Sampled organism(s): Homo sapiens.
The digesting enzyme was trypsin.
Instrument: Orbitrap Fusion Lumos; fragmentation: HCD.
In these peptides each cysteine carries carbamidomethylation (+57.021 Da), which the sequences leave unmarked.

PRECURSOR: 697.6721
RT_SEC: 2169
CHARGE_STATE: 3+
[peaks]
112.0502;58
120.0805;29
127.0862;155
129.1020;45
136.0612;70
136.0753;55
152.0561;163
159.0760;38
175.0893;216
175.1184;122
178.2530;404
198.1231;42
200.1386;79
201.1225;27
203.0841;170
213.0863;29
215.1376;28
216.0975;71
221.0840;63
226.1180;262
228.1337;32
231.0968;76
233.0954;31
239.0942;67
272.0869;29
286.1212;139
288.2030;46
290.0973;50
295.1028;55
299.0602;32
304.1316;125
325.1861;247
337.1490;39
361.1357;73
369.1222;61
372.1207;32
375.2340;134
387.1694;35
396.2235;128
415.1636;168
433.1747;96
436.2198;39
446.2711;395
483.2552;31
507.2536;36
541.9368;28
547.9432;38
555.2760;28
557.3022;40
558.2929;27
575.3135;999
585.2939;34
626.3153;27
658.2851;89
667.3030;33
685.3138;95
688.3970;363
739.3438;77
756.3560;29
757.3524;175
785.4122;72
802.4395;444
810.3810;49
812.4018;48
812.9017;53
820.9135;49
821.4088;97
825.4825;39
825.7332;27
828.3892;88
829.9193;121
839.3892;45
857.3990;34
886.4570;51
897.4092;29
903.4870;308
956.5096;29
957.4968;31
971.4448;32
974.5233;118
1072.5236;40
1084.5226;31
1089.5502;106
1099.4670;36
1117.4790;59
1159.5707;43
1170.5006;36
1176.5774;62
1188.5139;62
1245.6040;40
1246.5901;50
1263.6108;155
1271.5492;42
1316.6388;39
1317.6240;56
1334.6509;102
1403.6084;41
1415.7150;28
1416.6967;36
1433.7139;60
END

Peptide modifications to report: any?
No modifications to list.

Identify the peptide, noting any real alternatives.
AMTEPQVASSDATNIEASIR
Probability correct: 99%

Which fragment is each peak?
175.1184 → y1
288.2030 → y2
375.2340 → y3
446.2711 → y4
575.3135 → y5
688.3970 → y6
802.4395 → y7
903.4870 → y8
974.5233 → y9
1089.5502 → y10
1176.5774 → y11
1263.6108 → y12
1334.6509 → y13
1433.7139 → y14
829.9193 → y16(2+)
203.0841 → b2
304.1316 → b3
433.1747 → b4
658.2851 → b6
757.3524 → b7
828.3892 → b8
1117.4790 → b11
1188.5139 → b12
1403.6084 → b14
557.3022 → y5-H2O
785.4122 → y7-NH3
886.4570 → y8-NH3
956.5096 → y9-H2O
957.4968 → y9-NH3
1072.5236 → y10-NH3
1245.6040 → y12-H2O
1246.5901 → y12-NH3
1316.6388 → y13-H2O
1317.6240 → y13-NH3
1415.7150 → y14-H2O
1416.6967 → y14-NH3
820.9135 → y16-H2O(2+)
821.4088 → y16-NH3(2+)
286.1212 → b3-H2O
415.1636 → b4-H2O
739.3438 → b7-H2O
810.3810 → b8-H2O
897.4092 → b9-H2O
1099.4670 → b11-H2O
1170.5006 → b12-H2O
1271.5492 → b13-H2O
175.0893 → a2
159.0760 → internal-AS
198.1231 → internal-PQ-CO
200.1386 → internal-QV-CO
201.1225 → internal-SI
213.0863 → internal-TE-H2O
216.0975 → internal-TN
226.1180 → internal-PQ
228.1337 → internal-QV
231.0968 → internal-TE
233.0954 → internal-MT
272.0869 → internal-SSD-H2O
290.0973 → internal-SSD
325.1861 → internal-PQV
361.1357 → internal-ASSD
396.2235 → internal-PQVA
483.2552 → internal-PQVAS

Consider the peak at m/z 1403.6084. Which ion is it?
m/z 1403.6084 corresponds to b14, i.e. the first 14 residues (AMTEPQVASSDATN), charge 1+.